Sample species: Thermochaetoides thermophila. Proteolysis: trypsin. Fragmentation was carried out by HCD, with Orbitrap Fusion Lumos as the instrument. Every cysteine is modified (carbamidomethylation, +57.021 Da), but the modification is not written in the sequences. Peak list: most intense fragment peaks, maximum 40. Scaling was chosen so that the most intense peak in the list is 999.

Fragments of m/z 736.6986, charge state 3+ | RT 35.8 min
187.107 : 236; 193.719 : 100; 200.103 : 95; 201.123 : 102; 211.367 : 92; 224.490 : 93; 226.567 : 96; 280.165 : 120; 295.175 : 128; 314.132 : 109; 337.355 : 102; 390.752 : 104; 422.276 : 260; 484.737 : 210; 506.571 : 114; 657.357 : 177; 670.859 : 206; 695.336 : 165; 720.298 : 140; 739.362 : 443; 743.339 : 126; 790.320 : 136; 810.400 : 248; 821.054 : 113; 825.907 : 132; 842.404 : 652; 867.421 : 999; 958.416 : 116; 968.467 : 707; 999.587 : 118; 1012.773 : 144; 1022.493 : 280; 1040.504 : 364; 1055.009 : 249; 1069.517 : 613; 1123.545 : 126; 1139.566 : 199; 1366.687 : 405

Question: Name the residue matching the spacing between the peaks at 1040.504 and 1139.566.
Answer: The gap equals 99.062 and corresponds to valine (V), which has a residue mass of 99.068.

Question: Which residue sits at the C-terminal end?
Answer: K (lysine).

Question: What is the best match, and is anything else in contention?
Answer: VSEELHFPTVTTGASDDFKK (0.99)

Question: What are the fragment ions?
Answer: b2 187.107, int TV 201.123, y3 422.276, y9++ 484.737, b6 695.336, y6 739.362, y7 810.400, y15++ 825.907, b7 842.404, y8 867.421, y9 968.467, b9-H2O 1022.493, b9 1040.504, y19++ 1055.009, y10 1069.517, b10 1139.566, y13 1366.687

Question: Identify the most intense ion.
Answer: At m/z 867.421 the ion is y8, which denotes the last 8 residues (GASDDFKK), charge 1+.